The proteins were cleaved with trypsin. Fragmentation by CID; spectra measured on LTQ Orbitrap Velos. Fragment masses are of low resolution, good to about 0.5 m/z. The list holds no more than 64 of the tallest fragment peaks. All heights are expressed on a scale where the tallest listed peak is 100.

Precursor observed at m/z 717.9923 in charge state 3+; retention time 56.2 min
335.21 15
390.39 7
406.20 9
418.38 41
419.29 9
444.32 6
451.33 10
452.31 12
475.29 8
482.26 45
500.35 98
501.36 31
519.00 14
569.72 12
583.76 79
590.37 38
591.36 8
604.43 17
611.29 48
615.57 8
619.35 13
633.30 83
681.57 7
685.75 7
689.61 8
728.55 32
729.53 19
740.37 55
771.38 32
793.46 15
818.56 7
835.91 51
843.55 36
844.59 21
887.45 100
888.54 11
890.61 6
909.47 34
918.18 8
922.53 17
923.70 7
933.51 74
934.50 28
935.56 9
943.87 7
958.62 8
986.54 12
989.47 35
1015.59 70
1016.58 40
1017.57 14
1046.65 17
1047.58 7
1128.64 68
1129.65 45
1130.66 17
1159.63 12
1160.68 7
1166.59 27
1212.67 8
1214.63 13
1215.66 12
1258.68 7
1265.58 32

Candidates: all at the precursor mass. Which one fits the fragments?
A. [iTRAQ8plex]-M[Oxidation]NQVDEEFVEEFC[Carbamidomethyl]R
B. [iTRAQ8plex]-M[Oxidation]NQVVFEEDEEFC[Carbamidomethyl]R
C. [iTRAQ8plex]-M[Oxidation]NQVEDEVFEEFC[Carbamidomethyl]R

[iTRAQ8plex]-M[Oxidation]NQVEDEVFEEFC[Carbamidomethyl]R, option C. The counts of b and y ions that match are 9 for A, 7 for B and 14 for C.

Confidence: 0.99
Ion assignments: {"y2": 335.21, "y6++": 444.32, "b1": 452.31, "y3": 482.26, "b7++": 583.76, "y4": 611.29, "b8++": 633.30, "y5": 740.37, "b10++": 771.38, "b4": 793.46, "b11++": 835.91, "y6": 887.45, "y6 13C": 888.54, "b12++": 909.47, "b5": 922.53, "b5 13C": 923.70, "y7": 986.54, "b13++": 989.47, "b7": 1166.59, "b8": 1265.58}